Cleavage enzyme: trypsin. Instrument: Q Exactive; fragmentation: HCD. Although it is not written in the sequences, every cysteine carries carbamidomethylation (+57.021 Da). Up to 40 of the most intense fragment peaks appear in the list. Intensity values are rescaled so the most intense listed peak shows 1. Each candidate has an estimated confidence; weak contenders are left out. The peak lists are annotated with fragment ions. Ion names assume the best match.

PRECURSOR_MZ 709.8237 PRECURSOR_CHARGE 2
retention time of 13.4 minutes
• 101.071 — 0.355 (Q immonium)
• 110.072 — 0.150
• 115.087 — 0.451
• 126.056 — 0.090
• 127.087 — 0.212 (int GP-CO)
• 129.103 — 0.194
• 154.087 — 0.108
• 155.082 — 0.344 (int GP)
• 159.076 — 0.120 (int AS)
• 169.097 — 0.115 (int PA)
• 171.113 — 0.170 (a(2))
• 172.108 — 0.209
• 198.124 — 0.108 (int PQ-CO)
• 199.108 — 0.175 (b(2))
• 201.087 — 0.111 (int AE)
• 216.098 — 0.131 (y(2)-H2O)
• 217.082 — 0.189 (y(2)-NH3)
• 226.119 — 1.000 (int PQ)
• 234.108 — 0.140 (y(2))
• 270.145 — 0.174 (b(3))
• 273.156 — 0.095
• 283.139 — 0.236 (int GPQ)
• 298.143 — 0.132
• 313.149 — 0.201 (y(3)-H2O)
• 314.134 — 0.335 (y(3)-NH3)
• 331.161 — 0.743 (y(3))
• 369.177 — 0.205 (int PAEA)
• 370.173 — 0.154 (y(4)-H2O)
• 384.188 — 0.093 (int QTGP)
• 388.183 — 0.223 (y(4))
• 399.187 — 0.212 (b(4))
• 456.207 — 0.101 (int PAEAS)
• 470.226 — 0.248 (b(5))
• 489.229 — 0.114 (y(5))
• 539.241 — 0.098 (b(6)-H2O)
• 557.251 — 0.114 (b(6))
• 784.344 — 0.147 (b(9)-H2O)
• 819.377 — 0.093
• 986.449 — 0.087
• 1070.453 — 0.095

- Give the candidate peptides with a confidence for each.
    TPAEASSTGQTGPQS (0.99)

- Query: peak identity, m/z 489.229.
  That peak, m/z 489.229, is y(5): the last 5 residues (TGPQS), charge 1+.

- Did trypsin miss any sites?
  No, none.

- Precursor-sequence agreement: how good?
  The mass error is +0.5 ppm, as the calculated m/z is 709.8233.

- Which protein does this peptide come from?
  Small ribosomal subunit protein mS40 (MRPS18B, Q9Y676), residues 242 to 256.